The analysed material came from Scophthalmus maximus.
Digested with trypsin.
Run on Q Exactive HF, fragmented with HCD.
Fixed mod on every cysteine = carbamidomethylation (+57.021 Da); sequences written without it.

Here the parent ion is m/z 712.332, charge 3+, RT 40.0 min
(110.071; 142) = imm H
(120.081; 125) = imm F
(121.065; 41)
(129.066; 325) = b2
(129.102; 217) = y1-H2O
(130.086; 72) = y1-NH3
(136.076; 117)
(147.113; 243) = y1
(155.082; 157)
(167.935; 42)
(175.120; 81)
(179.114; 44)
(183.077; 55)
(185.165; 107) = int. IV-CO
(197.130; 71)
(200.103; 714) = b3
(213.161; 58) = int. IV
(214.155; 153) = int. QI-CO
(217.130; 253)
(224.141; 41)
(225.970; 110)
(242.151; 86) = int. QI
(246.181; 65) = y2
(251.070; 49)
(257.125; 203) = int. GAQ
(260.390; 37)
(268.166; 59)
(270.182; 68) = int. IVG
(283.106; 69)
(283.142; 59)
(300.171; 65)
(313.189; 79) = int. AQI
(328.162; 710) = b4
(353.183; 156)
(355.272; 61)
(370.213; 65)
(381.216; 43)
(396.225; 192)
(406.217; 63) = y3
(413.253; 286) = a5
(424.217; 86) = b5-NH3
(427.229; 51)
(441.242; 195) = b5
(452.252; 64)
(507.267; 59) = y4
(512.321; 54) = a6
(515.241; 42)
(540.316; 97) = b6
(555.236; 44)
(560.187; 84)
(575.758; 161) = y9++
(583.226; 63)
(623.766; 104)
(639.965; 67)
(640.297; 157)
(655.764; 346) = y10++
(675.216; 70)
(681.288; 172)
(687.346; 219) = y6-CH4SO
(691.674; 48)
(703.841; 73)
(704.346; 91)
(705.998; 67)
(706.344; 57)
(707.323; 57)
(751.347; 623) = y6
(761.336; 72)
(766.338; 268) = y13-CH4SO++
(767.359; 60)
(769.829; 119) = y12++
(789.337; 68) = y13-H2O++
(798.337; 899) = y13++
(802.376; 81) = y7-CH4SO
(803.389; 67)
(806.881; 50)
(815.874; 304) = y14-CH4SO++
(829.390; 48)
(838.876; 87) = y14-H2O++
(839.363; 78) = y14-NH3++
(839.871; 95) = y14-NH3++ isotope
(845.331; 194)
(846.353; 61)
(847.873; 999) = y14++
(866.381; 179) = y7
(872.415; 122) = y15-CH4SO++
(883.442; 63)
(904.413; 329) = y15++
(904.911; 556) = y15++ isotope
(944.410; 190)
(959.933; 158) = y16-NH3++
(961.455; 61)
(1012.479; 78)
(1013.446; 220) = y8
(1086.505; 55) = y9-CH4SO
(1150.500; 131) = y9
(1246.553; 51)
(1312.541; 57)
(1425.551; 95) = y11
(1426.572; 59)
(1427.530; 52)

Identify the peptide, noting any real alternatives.
AGAQIVGIN(deam)CHFDPM(ox)TCVK (confidence 0.95)